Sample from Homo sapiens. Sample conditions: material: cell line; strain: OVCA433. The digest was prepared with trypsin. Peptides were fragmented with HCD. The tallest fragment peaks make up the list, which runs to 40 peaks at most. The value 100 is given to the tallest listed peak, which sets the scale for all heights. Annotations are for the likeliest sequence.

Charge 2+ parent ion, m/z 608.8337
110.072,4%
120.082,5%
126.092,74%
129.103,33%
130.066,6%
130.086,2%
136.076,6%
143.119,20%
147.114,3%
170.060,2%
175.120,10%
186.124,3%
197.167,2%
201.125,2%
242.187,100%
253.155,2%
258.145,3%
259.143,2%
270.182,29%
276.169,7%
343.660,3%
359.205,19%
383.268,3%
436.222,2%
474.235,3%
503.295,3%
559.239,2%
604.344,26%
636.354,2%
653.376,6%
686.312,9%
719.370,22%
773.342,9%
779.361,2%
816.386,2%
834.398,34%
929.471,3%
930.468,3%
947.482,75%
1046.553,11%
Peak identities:
242.19 → a2+
947.48 → y8+
834.40 → y7+
270.18 → b2+
604.34 → y5+
719.37 → y6+
143.12 → a1+
1046.55 → y9+
175.12 → y1+
276.17 → y2+
930.47 → y8-H2O+ iso1
929.47 → y8-H2O+
383.27 → b3+
503.30 → y4+
259.14 → y2-NH3+
816.39 → y7-H2O+
253.16 → b2-NH3+
Proposed peptide: (+42.01)-KVIDDTNITR
Assignment confidence: near certain, 98%
PTMs: acetylation on the N-terminus | Formula: C51H89N15O19 | Theoretical neutral mass: 1215.6459 Da | Mass error: +5.7 ppm | Cleavages seen: 8 of 9 | From protein: Keratin, type I cytoskeletal 18 (KRT18, P05783) | Residues: 187-196 | Residues whose order the peaks leave open: N7-I8